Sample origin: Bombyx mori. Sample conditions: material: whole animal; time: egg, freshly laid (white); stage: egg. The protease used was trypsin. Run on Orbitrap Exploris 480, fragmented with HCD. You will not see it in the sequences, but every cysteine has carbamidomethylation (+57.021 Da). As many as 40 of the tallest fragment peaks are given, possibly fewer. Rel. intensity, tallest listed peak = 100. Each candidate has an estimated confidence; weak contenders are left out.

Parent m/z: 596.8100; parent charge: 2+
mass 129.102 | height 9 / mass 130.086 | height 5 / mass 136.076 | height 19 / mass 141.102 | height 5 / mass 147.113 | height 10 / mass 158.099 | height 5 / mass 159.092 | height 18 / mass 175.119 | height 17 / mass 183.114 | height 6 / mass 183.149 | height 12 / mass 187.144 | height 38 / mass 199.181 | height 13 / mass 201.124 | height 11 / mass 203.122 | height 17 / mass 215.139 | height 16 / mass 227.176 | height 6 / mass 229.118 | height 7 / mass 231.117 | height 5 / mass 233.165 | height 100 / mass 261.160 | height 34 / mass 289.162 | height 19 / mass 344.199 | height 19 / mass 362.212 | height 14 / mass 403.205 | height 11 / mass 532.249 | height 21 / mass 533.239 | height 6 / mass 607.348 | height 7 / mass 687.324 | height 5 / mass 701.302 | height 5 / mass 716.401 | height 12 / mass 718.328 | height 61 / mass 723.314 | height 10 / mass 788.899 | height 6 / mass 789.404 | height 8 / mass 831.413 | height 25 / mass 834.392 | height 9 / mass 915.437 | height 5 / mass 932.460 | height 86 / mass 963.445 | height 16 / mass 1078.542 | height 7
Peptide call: FITLWENNR
Confidence: 99%
Modified residues: none; Mass error: +1.5 ppm; Intensity explained: 70%; Bonds covered: 7 of 8; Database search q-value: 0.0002; Observed mass: 1191.605 Da; Order not fixed by the main ion series: F1-I2
Interpreted peaks: immonium W at 159.092, y1 at 175.119, internal IT-CO at 187.144, internal IT at 215.139, a2 at 233.165, b2 at 261.160, y2 at 289.162, b3-H2O at 344.199, b3 at 362.212, y3 at 403.205, y4 at 532.249, y5-NH3 at 701.302, y5 at 718.328, y6 at 831.413, y7-NH3 at 915.437, y7 at 932.460